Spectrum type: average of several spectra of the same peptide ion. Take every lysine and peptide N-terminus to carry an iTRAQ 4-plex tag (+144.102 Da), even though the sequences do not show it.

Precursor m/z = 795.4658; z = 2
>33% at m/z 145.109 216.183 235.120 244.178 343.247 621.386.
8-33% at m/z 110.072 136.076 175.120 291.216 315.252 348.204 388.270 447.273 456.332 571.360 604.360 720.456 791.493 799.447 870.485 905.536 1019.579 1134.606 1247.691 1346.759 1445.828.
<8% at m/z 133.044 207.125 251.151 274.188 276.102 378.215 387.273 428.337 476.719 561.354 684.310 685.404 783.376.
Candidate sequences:
#1 VVIDNNAVPHLVR	very high, 99%
Chemical formula: C68[13C]3H120N21[15N]O19; Calculated mass: 1588.9171 Da; Intensity explained: 87%; Backbone bonds with an ion: 11 of 12; Stretches of unproven order: P9-H10
Peak identities: 175.120 = y_1 | 274.188 = y_2 | 387.273 = y_3 | 621.386 = y_5 | 720.456 = y_6 | 791.493 = y_7 | 905.536 = y_8 | 1019.579 = y_9 | 1134.606 = y_10 | 1247.691 = y_11 | 1346.759 = y_12 | 244.178 = b_1 | 343.247 = b_2 | 456.332 = b_3 | 571.360 = b_4 | 685.404 = b_5 | 799.447 = b_6 | 870.485 = b_7 | 604.360 = y_5-17 | 216.183 = a_1 | 315.252 = a_2 | 428.337 = a_3 | 207.125 = int. PH-28 | 235.120 = int. PH | 251.151 = int. HL | 348.204 = int. PHL | 447.273 = int. VPHL | 110.072 = H immonium | 145.109 = whole tag

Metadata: The sample derives from Plasmodium falciparum. Dissociation method: HCD.